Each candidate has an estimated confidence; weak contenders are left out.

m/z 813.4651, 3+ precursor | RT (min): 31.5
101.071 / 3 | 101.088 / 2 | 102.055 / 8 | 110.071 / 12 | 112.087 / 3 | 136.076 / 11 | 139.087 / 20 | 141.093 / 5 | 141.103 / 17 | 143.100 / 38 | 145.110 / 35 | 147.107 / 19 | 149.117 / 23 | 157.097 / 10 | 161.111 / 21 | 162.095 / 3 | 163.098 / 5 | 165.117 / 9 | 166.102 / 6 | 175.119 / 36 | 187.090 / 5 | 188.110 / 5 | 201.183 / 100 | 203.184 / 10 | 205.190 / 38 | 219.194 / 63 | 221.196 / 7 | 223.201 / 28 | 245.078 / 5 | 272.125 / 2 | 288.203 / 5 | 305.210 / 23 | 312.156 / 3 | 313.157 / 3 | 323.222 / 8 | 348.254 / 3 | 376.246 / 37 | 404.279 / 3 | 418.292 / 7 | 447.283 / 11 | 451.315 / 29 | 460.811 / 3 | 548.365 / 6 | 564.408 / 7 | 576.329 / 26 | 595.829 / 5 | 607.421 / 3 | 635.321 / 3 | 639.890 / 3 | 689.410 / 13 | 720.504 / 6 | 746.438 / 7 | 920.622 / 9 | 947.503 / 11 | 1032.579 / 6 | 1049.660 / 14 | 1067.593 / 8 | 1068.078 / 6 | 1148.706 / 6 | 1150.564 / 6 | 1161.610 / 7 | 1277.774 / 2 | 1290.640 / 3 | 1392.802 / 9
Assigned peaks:
175.12: y1
607.42: y2
720.50: y3
920.62: y5
460.81: y5++
1049.66: y6
1277.77: y8
1392.80: y9
376.25: b1
447.28: b2
576.33: b3
689.41: b4
746.44: b5
947.50: b7
1161.61: b9
1290.64: b10
348.25: a1
102.06: imm(E)
112.09: imm(R-NH3)
305.21: intact tag
Leading candidate: (+304.21)-AAELGSNVDEVESLIK(+304.21)R - confident, 99%
Mass error: +4.0 ppm | Explained intensity: 28% | Bond coverage: 14 of 16 | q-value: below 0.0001

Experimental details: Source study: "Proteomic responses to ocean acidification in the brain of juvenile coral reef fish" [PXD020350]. In terms of species, the sample is from Acanthochromis polyacanthus. Sample conditions: material: whole brain; time: juvenile, 5 weeks old; extract: protein, tryptic peptides, SCX fractionated; mixed channels: control and elevated CO2 (short-term, long-term, inter-generational) for sensitive and tolerant parental phenotypes. Digestion of the proteins employed trypsin. These spectra were measured on Q Exactive HF.